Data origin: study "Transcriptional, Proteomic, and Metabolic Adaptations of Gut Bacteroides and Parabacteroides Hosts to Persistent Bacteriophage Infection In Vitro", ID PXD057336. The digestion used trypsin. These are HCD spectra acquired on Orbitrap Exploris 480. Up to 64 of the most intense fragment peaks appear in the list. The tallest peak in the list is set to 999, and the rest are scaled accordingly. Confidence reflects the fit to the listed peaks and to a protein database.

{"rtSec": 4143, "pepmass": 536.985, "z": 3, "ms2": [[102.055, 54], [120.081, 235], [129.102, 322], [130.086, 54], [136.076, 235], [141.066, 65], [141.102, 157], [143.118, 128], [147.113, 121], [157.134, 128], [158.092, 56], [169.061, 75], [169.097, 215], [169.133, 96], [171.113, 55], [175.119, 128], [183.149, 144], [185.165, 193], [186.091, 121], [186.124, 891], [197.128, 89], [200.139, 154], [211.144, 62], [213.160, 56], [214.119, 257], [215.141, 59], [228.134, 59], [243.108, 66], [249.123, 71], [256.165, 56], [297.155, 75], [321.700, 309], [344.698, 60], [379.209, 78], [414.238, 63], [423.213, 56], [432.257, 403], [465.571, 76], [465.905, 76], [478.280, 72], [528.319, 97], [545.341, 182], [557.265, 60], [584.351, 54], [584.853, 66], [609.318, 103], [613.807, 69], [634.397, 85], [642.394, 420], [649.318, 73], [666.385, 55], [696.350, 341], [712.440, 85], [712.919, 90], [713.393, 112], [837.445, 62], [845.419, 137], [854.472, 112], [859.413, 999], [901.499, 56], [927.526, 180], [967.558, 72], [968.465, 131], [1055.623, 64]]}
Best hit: ANGVVLKGDIPIGISR
Conf.: very high
Modifications: none
Chemical formula: C71H125N21O21
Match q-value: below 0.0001
Stretches of unproven order: A1-N2, G8-D9, G13-S15
Peak assignments: 642.394 (y6); 432.257 (y4); 321.700 (y6++); 545.341 (y5); 927.526 (y9); 175.119 (y1); 854.472 (b9); 528.319 (y10++); 712.440 (y14++); 634.397 (y12++); 169.061 (b2-NH3); 967.558 (b10); 243.108 (b3); 584.853 (y11++); 1055.623 (y10); 414.238 (int(LKGD)); 837.445 (b9-NH3); 158.092 (a2); 256.165 (int(GVV))
Further peaks fit a co-eluting peptide: NVYSMVGFR (2+, m/z 536.77): 214.119 (b2); 379.209 (y3); 478.280 (y4); 609.318 (y5); 696.350 (y6); 859.413 (y7)